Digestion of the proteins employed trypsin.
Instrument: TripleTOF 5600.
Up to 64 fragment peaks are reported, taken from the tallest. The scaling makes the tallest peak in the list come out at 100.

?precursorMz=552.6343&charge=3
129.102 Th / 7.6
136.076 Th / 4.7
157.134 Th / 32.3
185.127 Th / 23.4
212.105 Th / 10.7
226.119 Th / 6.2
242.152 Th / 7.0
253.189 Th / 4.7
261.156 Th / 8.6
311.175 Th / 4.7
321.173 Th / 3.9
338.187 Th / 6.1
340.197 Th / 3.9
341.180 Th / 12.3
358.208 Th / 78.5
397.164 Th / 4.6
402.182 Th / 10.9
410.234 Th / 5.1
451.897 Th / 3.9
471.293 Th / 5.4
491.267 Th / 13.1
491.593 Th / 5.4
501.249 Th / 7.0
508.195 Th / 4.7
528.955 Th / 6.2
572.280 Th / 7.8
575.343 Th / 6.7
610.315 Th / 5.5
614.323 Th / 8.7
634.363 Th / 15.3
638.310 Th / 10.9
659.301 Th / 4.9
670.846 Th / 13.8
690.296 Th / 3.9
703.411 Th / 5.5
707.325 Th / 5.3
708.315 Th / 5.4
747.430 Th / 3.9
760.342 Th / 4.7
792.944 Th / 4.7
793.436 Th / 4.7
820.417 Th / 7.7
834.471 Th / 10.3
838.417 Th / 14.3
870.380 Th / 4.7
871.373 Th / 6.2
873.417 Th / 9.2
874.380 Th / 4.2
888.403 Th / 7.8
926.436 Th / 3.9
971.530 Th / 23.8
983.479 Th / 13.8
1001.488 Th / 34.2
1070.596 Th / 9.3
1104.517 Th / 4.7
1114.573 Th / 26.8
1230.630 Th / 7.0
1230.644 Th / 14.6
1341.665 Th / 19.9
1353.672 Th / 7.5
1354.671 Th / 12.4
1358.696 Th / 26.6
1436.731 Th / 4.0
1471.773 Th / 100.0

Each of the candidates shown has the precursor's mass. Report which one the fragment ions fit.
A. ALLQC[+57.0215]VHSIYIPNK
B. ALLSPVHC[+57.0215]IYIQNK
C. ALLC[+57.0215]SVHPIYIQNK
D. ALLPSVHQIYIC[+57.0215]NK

Option A.

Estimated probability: 99%
Explained peaks:
261.156,y2 +NK
358.208,y3 +P
471.293,y4 +I
634.363,y5 +Y
747.430,y6 +I
834.471,y7 +S
971.530,y8 +H
1070.596,y9 +V
1230.630,y10 +C[+57.0215]
1358.696,y11 +Q
1471.773,y12 +L
528.955,y13^3 +L
185.127,b2 +AL
129.102,y1-H2O
340.197,y3-H2O
341.180,y3-NH3
1341.665,y11-NH3
670.846,y11-H2O^2
157.134,a2
212.105,internal PN
242.152,internal LQ
397.164,internal C[+57.0215]VH
402.182,internal LQC[+57.0215]
501.249,internal LQC[+57.0215]V
136.076,Imm-Y